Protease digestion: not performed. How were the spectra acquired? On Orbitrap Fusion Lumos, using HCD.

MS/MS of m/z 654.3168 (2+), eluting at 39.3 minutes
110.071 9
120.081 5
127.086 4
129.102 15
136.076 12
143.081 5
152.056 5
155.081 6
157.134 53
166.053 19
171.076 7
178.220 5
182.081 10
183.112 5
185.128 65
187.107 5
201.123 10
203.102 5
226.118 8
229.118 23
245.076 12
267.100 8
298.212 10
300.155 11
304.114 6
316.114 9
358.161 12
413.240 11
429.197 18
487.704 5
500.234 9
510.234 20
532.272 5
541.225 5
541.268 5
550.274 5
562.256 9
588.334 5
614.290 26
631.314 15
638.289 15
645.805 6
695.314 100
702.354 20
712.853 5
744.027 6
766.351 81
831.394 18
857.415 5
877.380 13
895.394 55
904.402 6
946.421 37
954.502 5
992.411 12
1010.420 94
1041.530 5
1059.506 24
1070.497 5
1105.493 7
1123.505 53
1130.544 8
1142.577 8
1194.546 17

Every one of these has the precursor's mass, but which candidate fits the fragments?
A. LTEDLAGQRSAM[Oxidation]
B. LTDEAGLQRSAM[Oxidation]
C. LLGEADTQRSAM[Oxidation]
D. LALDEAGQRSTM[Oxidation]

D
Matched b and y ions per candidate: 3 for A, 3 for B, 6 for C and 17 for D.

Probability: 0.99
Peak identities: a2 157.134; y1 166.053; b2 185.128; int(LD-CO) 201.123; y2-CH4SO 203.102; int(LD) 229.118; int(DE) 245.076; y2 267.100; b3 298.212; int(ALD) 300.155; int(DEA) 316.114; int(LDE) 358.161; b4 413.240; int(ALDE) 429.197; y4 510.234; y10^2 562.256; y6-CH4SO 631.314; y5 638.289; parent-NH3^2 645.805; y6 695.314; y7-CH4SO 702.354; y7 766.351; y8-CH4SO 831.394; y8-H2O 877.380; y8 895.394; y9-CH4SO 946.421; b9 954.502; y9-H2O 992.411; y9 1010.420; b10 1041.530; y10-CH4SO 1059.506; y10-H2O 1105.493; y10 1123.505; y11-CH4SO 1130.544; b11 1142.577; y11 1194.546